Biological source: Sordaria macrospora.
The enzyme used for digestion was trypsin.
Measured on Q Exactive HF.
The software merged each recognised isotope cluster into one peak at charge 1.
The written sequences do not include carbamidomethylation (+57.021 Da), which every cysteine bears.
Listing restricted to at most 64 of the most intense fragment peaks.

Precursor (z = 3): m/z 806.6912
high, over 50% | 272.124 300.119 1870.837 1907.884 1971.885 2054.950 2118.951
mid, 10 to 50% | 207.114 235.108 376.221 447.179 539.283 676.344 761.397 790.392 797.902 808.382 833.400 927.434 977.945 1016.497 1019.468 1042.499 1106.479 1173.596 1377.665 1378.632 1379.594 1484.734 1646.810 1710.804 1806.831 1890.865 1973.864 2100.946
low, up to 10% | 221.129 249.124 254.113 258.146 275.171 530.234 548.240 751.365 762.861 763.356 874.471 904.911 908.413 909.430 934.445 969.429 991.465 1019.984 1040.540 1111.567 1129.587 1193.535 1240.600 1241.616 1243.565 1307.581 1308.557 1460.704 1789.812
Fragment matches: 300.119 (b3); 2118.951 (y17); 1907.884 (y16-CH4SO); 272.124 (a3); 1971.885 (y16); 1870.837 (y15); 2054.950 (y17-CH4SO); 1806.831 (y15-CH4SO); 927.434 (y7); 1710.804 (y14); 1646.810 (y14-CH4SO); 376.221 (y3); 1377.665 (y11); 790.392 (y6); 2100.946 (y17-H2O); 539.283 (y4); 676.344 (y5); 977.945 (y16-NH3^2); 548.240 (b5); 1111.567 (y9); 1460.704 (y12-CH4SO); 249.124 (FT internal); 258.146 (y2-NH3); 1240.600 (y10); 1040.540 (y8); 221.129 (FT-CO internal); 275.171 (y2); 530.234 (b5-H2O); 909.430 (y7-H2O); 762.861 (y12^2)
Top hit: (fo)-GDVFTCSVM(ox)HEALHNHYTQK
Chance of being right: 0.70
Not ruled out: GDVFT(fo)CSVM(ox)HEALHNHYTQK 0.10
The doubt is over which residue is modified.